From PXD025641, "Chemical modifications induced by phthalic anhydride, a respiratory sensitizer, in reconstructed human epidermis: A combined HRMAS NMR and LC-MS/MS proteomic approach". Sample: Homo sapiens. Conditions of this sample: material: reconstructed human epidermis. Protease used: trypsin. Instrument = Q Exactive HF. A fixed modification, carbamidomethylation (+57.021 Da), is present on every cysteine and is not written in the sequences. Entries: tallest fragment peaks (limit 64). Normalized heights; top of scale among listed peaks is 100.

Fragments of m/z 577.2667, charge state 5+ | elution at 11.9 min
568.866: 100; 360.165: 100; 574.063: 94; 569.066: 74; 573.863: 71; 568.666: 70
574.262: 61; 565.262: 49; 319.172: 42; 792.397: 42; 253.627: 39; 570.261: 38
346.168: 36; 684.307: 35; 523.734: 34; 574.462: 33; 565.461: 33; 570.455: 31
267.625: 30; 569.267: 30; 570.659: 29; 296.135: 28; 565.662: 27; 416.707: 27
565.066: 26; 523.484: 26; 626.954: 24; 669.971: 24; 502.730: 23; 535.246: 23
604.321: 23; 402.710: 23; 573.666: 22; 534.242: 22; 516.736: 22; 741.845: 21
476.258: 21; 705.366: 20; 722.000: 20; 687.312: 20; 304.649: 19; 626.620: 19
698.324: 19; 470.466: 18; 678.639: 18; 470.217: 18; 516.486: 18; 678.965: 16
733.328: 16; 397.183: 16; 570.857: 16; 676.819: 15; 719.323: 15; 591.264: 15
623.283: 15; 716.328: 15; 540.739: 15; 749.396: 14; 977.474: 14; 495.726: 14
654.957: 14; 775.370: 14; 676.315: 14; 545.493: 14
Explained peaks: 267.625 is b_5++, 296.135 is b_3, 319.172 is y_3, 360.165 is b_7++, 397.183 is b_4, 416.707 is b_8++, 476.258 is y_4, 502.730 is b_10++, 534.242 is b_5, 573.666 is precursor-H2O^5, 573.863 is precursor-NH3^5, 574.063 is precursor-NH3^5 isotope, 574.262 is precursor-NH3^5 2nd isotope, 574.462 is precursor-NH3^5 3rd isotope, 591.264 is b_6, 604.321 is y_5, 623.283 is b_13-H2O++, 626.954 is y_18+++, 654.957 is b_20+++, 684.307 is y_20+++, 698.324 is y_13++, 705.366 is y_6, 719.323 is b_7, 722.000 is y_21+++, 733.328 is y_14-NH3++, 741.845 is y_14++, 775.370 is y_7-NH3, 792.397 is y_7, 977.474 is y_9
Possible sequences:
- HGTTHGQIGDTTGHSHSGHGQSTQR(+0.98)GSR	90%
Modifications: citrullination on R25 | Calculated mass: 2881.2949 Da | Matched intensity: 47% | Bonds covered: 16 of 27 | Neutral mass: 2881.297 Da | Order not fixed by the main ion series: H1-T3, G9-D10, T11-H14, H16-H19, G26-R28